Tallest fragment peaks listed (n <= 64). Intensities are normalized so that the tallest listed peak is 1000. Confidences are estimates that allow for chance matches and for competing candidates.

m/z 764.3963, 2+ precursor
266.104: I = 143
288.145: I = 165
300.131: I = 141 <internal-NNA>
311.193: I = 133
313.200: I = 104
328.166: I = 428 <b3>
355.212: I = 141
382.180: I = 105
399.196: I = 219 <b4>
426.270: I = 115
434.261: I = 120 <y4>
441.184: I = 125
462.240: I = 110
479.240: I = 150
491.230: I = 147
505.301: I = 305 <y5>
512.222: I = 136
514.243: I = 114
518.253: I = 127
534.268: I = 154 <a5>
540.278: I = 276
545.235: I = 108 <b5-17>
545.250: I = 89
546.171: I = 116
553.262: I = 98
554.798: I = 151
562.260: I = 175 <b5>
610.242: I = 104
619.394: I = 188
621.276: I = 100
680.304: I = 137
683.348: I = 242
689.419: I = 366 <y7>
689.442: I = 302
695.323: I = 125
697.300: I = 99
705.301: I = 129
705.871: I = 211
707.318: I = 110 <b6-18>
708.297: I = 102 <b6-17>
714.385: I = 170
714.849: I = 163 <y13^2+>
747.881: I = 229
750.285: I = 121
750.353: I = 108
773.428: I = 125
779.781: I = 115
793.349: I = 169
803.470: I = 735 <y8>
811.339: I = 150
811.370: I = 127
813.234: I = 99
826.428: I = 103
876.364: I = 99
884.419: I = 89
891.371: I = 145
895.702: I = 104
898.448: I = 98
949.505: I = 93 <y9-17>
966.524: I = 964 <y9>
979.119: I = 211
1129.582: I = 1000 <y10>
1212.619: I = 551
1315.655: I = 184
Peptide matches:
  VNNAYYNAIATSVK, secure, 99%
Modifications: none | Chemical formula: C68H106N18O22 | Calculated mass: 1526.7729 Da | Precursor mass error: +3.4 ppm | Bonds covered: 8 of 13 | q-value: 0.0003

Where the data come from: Protease: trypsin.